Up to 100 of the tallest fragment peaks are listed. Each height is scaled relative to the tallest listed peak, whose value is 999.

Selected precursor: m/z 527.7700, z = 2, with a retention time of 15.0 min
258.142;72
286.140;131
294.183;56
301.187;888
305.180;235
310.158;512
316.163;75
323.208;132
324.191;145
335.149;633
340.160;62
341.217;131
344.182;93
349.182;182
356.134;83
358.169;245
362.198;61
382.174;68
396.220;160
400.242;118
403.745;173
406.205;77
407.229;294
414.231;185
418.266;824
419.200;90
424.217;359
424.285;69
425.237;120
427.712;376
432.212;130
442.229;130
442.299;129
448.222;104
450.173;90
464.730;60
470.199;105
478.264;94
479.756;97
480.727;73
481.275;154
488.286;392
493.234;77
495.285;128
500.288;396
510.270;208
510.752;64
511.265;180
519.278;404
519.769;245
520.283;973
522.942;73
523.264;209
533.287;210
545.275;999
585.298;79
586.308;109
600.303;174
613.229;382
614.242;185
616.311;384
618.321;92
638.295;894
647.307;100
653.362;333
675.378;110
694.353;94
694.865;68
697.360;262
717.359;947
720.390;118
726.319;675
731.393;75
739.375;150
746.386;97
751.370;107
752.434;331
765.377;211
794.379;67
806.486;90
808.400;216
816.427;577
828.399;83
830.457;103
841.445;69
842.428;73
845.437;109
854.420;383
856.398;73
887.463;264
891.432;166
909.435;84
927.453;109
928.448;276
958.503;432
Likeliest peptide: SLKLYDC[+57.0215]R
Match confidence: highly likely, 90%
Calculated monoisotopic mass: 1053.5277 Da; Error: -2.1 ppm; Share of listed intensity explained: 14%; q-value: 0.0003; Order taken from the database: S1-L2, C7-R8
Ions assigned:
  726.319 y_5
  335.149 y_2
  854.420 y_6
  613.229 y_4
  427.712 y_6^2+
  442.299 b_4
  720.390 b_6
  419.200 y_6-NH3^2+
  450.173 y_3
  424.285 b_4-H2O
  294.183 b_5-H2O^2+

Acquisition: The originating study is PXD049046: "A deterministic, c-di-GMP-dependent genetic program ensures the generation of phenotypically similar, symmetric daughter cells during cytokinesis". In terms of species, the sample is from Myxococcus xanthus. The sample: material: cells; treatment: biotin 100 µM and cephalexin 35 µg/ml; time: 4 h; medium: 1% CTT liquid medium; extract: streptavidin enrichment of biotinylated proteins, on-bead tryptic digest. Proteins were cut into peptides with trypsin. Spectra were recorded on Orbitrap Exploris 480 using HCD fragmentation.